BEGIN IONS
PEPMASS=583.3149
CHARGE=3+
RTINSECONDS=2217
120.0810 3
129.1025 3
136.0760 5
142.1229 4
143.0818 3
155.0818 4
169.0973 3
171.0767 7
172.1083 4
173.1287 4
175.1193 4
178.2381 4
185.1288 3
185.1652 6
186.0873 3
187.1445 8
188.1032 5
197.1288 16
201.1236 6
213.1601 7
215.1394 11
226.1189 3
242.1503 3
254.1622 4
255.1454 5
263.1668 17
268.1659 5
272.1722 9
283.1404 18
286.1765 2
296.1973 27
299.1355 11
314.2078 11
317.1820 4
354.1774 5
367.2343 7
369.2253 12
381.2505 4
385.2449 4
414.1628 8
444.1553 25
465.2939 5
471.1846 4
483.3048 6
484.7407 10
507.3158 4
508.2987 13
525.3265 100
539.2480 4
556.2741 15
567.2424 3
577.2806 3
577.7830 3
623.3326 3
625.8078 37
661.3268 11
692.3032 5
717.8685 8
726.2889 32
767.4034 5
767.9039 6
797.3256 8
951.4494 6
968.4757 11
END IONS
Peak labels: {"y1": 175.1193, "y2": 272.1722, "y4": 525.3265, "y4^2": 263.1668, "y8": 968.4757, "y8^2": 484.7407, "y10^2": 577.2806, "y11^2": 625.8078, "y12^2": 661.3268, "y13^2": 717.8685, "y14^2": 767.4034, "b2": 215.1394, "b3": 314.2078, "y2-H2O": 254.1622, "y2-NH3": 255.1454, "y4-H2O": 507.3158, "y4-NH3": 508.2987, "y5-NH3": 623.3326, "y8-NH3": 951.4494, "b2-H2O": 197.1288, "b3-H2O": 296.1973, "a2": 187.1445, "internal-PG": 155.0818, "internal-AP": 169.0973, "internal-TV-CO": 173.1287, "internal-LA": 185.1288, "internal-VL-CO": 185.1652, "internal-GQ": 186.0873, "internal-TV": 201.1236, "internal-VL": 213.1601, "internal-QP": 226.1189, "internal-PGQ": 283.1404, "internal-APGQ": 354.1774, "internal-VLAP": 381.2505, "internal-TVLA": 385.2449, "internal-PAC(cam)D": 444.1553, "y10^2 13C": 577.7830, "y14^2 13C": 767.9039}
Proposed peptides:
  LTVLAPGQPAC(cam)DPRPR - high
Modifications: carbamidomethylation on C11; Elemental formula: C75H126N24O22S; Share of listed intensity explained: 72%; Source protein: Cartilage intermediate layer protein 2 (CILP2, Q8IUL8); Organism: Homo sapiens; Precursor neutral mass: 1746.923 Da

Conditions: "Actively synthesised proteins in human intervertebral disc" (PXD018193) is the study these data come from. Sample source (organism): Homo sapiens. Recorded for this sample: material: nucleus pulposus; clinical group: adolescent idiopathic scoliosis (young, non-degenerated); treatment: ex vivo explant culture with heavy arginine and lysine in hypoxia (1% oxygen); time: 7 days; medium: arginine- and lysine-free alpha-MEM with 10% dialysed FBS, Arg6 and Lys4. Proteolysis was carried out with trypsin. Setup: Orbitrap Fusion Lumos, HCD.